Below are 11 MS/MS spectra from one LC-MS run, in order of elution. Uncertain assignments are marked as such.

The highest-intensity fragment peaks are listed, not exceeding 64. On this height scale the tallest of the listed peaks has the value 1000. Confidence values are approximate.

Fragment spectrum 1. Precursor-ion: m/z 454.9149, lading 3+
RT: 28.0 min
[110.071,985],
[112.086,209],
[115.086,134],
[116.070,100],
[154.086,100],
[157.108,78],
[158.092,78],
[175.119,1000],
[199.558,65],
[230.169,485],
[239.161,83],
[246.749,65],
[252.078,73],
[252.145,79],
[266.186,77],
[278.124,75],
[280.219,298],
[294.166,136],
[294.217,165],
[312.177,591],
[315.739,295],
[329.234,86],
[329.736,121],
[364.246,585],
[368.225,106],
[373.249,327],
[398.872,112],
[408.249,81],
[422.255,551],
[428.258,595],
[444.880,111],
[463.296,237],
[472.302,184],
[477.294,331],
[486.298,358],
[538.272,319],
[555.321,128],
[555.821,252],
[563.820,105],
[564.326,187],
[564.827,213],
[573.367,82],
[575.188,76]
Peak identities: 175.119 is y1, 312.177 is y2, 538.272 is y4, 294.217 is b1^2, 329.736 is b2^2, 157.108 is y1-H2O, 158.092 is y1-NH3, 294.166 is y2-H2O, 364.246 is b3-H3PO4^2, 477.294 is b5-H3PO4^2, 422.255 is prec-H3PO4^3, 110.071 is imm H, 112.086 is imm R-NH3, 230.169 is tag ion
Call: (tmt)-K(tmt)AS(ph)PEHR (prob. 80%)

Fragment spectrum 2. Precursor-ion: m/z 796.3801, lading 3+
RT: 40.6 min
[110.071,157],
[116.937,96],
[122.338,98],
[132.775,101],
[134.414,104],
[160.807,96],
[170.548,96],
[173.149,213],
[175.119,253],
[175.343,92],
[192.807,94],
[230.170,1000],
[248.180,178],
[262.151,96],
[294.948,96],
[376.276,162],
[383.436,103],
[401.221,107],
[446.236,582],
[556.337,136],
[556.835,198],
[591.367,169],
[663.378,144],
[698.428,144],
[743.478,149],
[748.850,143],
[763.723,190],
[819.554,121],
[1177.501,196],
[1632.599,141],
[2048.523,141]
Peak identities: no ion series assigned
Call: none found

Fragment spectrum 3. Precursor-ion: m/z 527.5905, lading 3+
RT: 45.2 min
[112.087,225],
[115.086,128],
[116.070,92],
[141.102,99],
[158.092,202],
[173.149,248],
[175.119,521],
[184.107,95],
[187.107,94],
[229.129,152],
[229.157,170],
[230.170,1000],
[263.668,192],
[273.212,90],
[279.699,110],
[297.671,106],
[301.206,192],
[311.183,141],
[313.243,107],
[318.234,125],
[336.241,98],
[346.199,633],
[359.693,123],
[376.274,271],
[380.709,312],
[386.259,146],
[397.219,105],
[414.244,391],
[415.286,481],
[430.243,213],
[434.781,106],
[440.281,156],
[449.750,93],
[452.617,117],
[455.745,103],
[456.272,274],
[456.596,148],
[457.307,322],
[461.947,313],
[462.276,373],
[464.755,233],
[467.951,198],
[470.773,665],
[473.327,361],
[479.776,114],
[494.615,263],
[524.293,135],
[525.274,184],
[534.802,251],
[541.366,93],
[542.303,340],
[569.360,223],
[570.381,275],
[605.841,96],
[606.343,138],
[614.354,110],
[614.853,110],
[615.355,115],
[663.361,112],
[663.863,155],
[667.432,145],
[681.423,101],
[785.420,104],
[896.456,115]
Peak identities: 175.119 is y1, 346.199 is y6^2, 457.307 is b2, 229.157 is b2^2, 158.092 is y1-NH3, 229.129 is y2-NH3, 380.709 is y7-H3PO4^2, 430.243 is y8-H3PO4^2, 440.281 is b2-NH3, 263.668 is b3-H3PO4^2, 112.087 is imm R-NH3, 230.170 is tag ion
Call: (tmt)-RAS(ph)VS(ph)QAVFAR (prob. 30%)

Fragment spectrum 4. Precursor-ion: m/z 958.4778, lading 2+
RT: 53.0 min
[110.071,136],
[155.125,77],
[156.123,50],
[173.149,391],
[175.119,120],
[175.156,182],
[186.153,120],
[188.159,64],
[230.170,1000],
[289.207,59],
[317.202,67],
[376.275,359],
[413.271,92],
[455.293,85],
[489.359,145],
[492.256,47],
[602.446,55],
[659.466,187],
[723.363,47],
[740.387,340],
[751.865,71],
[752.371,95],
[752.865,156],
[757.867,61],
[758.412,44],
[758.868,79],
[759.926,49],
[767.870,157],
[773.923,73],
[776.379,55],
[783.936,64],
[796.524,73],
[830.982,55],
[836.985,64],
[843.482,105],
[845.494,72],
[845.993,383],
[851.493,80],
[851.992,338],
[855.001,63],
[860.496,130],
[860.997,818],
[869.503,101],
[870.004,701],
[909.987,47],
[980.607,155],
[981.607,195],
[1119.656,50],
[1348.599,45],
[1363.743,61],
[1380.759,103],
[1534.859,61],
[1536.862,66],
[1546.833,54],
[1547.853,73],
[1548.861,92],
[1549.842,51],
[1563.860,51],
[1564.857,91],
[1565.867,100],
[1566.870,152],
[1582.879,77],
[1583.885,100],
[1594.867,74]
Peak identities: 376.275 is y1, 489.359 is y2, 602.446 is y3, 659.466 is y4, 796.524 is y5, 980.607 is y7, 317.202 is b1, 455.293 is b2-H2O, 289.207 is a1, 110.071 is imm H, 230.170 is tag ion
Call: (tmt)-SRES(ph)S(ph)PSHGLLK(tmt) (prob. 70%) or (tmt)-S(ph)RESS(ph)PSHGLLK(tmt) (prob. 10%)
Same sequence; the site is what is uncertain.

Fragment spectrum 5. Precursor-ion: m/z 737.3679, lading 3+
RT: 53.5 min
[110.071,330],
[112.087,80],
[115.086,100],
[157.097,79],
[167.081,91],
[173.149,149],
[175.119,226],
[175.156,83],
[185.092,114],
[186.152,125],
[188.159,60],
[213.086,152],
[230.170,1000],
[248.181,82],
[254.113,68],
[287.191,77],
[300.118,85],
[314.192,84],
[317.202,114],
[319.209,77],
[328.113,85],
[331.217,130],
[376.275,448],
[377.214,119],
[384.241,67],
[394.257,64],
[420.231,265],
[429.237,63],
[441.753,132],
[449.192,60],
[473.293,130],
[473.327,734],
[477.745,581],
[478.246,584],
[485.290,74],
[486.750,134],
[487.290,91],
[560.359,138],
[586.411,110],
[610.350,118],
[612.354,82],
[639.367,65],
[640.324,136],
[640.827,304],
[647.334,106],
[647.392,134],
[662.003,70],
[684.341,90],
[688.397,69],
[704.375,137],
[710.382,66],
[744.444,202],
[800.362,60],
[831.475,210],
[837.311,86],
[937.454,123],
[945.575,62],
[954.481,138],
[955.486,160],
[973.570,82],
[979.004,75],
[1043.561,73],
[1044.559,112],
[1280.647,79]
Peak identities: 376.275 is y1, 473.327 is y2, 640.324 is y3, 800.362 is y4, 287.191 is b1, 230.170 is tag ion
Call: (tmt)-GQQAGWPGAVQTC(cam)S(ph)PK(tmt) (prob. 25%) or (tmt)-GQQAGWPGAVQT(ph)C(cam)SPK(tmt) (prob. 10%)
Same sequence; the site is what is uncertain.

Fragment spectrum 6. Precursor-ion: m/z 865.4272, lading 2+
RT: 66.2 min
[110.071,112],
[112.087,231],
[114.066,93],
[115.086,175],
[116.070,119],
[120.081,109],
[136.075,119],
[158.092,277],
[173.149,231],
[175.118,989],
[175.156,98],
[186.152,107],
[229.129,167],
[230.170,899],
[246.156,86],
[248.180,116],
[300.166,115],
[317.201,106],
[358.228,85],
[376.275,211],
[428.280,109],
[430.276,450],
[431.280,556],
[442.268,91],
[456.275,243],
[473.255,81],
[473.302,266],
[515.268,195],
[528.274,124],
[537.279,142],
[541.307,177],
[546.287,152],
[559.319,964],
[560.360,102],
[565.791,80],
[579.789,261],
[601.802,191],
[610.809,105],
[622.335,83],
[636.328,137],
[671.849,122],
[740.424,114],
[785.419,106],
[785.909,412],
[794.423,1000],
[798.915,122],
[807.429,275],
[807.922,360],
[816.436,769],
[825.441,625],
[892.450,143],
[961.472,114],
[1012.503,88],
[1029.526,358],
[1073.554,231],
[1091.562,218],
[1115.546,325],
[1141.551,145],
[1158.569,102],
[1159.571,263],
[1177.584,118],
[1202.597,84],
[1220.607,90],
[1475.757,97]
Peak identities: 175.118 is y1, 246.156 is y2, 430.276 is y4, 559.319 is y5, 892.450 is y8, 317.201 is b1, 473.302 is b2, 158.092 is y1-NH3, 229.129 is y2-NH3, 300.166 is y3-NH3, 541.307 is y5-H2O, 961.472 is y9-H3PO4, 1159.571 is y11-H3PO4, 456.275 is b2-NH3, 740.424 is b5-H3PO4, 1073.554 is b8-H3PO4, 537.279 is b8-H3PO4^2, 1202.597 is b9-H3PO4, 601.802 is b9-H3PO4^2, 816.436 is prec-H3PO4^2, 112.087 is imm R-NH3, 120.081 is imm F, 230.170 is tag ion
Call: (tmt)-SRPTS(ph)FADELAAR (prob. 95%) or (tmt)-SRPT(ph)SFADELAAR (prob. 5%)
Same sequence; the site is what is uncertain.

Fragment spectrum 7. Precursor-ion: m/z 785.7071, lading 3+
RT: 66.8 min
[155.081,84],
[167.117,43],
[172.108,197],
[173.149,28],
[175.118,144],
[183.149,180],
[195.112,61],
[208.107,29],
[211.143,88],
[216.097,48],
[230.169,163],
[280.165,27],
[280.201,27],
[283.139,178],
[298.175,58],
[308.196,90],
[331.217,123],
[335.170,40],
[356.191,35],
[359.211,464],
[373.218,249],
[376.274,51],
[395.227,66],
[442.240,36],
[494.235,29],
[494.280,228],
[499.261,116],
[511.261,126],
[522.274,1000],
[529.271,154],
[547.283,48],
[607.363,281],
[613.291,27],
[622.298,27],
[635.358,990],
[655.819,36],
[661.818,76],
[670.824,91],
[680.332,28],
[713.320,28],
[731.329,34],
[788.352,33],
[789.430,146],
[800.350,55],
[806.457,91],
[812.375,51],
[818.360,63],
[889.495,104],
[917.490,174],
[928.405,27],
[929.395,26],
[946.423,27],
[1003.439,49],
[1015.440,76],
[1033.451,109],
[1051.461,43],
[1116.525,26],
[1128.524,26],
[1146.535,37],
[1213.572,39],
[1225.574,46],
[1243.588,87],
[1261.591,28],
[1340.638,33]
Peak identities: 175.118 is y1, 373.218 is y3, 359.211 is b1, 522.274 is b2, 635.358 is b3, 789.430 is b5, 917.490 is b6, 356.191 is y3-NH3, 442.240 is y4-H3PO4, 529.271 is y5-H3PO4, 731.329 is y7-H3PO4, 818.360 is y8-H3PO4, 946.423 is y9-H3PO4, 1033.451 is y10-H3PO4, 1146.535 is y11-H3PO4, 1243.588 is y12-H3PO4, 622.298 is y12-H3PO4^2, 1340.638 is y13-H3PO4, 670.824 is y13-H3PO4^2, 331.217 is a1, 494.280 is a2, 607.363 is a3, 889.495 is a6, 155.081 is internal PG, 167.117 is internal PP-CO, 183.149 is internal IP-CO, 195.112 is internal PP, 211.143 is internal IP, 216.097 is internal SQ, 280.165 is internal PLS-H2O, 283.139 is internal PGQ, 298.175 is internal PLS, 308.196 is internal PPL, 395.227 is internal PPLS, 230.169 is tag ion
Call: (tmt)-EYIPGQPPLSQSSDSS(ph)PTR (prob. 70%) or (tmt)-EYIPGQPPLSQSS(ph)DSSPTR (prob. 15%) or (tmt)-EYIPGQPPLSQS(ph)SDSSPTR (prob. 5%) or (tmt)-EYIPGQPPLSQSSDS(ph)SPTR (prob. 5%)
Same sequence; the site is what is uncertain.

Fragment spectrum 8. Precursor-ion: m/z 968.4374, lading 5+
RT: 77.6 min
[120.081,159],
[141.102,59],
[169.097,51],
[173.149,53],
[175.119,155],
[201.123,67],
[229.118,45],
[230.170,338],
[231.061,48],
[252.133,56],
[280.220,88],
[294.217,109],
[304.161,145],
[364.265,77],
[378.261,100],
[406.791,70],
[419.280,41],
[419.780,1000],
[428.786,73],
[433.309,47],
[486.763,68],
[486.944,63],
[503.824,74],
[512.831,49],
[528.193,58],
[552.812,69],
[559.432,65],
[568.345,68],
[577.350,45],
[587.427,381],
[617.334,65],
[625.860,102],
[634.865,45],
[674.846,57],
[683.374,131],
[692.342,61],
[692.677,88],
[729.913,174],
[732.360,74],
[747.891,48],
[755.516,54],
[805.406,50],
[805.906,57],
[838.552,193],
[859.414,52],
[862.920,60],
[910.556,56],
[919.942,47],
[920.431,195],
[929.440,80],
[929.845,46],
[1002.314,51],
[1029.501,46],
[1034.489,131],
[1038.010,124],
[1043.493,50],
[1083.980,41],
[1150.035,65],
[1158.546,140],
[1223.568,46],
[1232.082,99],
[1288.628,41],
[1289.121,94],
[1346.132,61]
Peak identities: no ion series assigned
Call: not identified

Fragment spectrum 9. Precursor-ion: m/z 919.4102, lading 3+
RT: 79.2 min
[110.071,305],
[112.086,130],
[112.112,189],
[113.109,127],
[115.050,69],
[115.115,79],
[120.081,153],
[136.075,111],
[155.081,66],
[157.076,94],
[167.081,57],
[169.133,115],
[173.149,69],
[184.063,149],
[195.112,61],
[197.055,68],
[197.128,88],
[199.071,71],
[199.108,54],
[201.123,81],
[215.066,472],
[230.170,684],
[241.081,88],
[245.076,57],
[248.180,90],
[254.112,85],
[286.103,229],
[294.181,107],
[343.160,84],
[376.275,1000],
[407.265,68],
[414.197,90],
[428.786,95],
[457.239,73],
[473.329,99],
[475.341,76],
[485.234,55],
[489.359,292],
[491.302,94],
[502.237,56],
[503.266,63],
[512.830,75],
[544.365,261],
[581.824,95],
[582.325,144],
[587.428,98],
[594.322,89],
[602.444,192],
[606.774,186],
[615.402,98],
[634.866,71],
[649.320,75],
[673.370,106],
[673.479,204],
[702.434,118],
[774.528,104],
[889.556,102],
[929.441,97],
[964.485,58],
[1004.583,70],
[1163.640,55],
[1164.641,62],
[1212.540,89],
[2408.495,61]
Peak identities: no ion series assigned
Call: none found

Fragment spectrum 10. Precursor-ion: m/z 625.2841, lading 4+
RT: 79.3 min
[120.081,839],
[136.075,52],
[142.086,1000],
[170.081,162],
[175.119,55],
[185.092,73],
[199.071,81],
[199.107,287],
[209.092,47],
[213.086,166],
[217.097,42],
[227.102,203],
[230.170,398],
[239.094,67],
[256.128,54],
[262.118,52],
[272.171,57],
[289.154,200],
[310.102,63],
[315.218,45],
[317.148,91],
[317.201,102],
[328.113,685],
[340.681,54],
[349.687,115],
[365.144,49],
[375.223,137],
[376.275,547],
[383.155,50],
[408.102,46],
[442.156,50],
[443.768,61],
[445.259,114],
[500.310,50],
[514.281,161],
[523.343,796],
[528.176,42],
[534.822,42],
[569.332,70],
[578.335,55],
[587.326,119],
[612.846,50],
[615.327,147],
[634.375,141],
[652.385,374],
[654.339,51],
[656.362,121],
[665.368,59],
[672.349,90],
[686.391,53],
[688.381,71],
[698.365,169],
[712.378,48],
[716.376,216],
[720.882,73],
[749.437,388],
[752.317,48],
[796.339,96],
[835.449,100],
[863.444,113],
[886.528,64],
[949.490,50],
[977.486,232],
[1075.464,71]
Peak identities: 376.275 is y1, 523.343 is y2, 652.385 is y3, 749.437 is y4, 375.223 is y4^2, 317.201 is b1, 445.259 is b2, 1075.464 is b7, 634.375 is y3-H2O, 514.281 is b3-H3PO4, 615.327 is b4-H3PO4, 716.376 is b5-H3PO4, 796.339 is b5-H2O, 863.444 is b6-H3PO4, 977.486 is b7-H3PO4, 185.092 is internal PD-CO, 199.107 is internal EP-CO, 209.092 is internal EP-H2O, 213.086 is internal PD, 227.102 is internal EP, 262.118 is internal FN, 328.113 is internal PDD, 442.156 is internal NPDD, 120.081 is imm F, 230.170 is tag ion
Call: (tmt)-SQS(ph)TTFNPDDMSEPEFK(tmt) (prob. 85%) or (tmt)-SQST(ph)TFNPDDMSEPEFK(tmt) (prob. 5%)
Same sequence; the site is what is uncertain.

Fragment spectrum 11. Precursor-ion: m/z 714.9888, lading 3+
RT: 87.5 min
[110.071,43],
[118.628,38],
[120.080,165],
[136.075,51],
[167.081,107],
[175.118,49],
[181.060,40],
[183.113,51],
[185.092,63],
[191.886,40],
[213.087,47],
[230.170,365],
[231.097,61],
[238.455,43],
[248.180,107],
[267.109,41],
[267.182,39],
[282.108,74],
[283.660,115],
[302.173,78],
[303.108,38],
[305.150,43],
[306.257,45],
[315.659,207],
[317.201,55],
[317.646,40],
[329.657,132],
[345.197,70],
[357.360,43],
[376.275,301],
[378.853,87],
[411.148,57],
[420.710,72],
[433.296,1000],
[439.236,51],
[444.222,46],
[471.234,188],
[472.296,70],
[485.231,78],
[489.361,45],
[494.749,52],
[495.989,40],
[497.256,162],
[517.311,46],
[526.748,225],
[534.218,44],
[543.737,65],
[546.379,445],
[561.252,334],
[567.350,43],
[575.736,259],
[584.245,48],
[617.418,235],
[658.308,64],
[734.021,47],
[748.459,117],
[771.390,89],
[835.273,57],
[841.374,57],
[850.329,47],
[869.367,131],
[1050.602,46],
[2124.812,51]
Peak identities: 376.275 is y1, 433.296 is y2, 546.379 is y3, 617.418 is y4, 748.459 is y5, 345.197 is b1, 869.367 is b5, 561.252 is b3-H3PO4, 658.308 is b4-H3PO4, 771.390 is b5-H3PO4, 317.201 is a1, 841.374 is a5, 213.087 is internal ET-H2O, 231.097 is internal ET, 230.170 is tag ion
Call: (tmt)-DM(ox)S(ph)PLS(ph)ETEMALGK(tmt) (prob. 80%) or (tmt)-DM(ox)S(ph)PLSET(ph)EMALGK(tmt) (prob. 20%)
Same sequence; the site is what is uncertain.

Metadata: Biological source: Homo sapiens. Experimental condition: material: biliary tract cancer cells; strain: KKU-100; time: 15 min; extract: Fe(III)-IMAC phosphopeptide enrichment. Proteins were subjected to digestion with trypsin. Run on Q Exactive.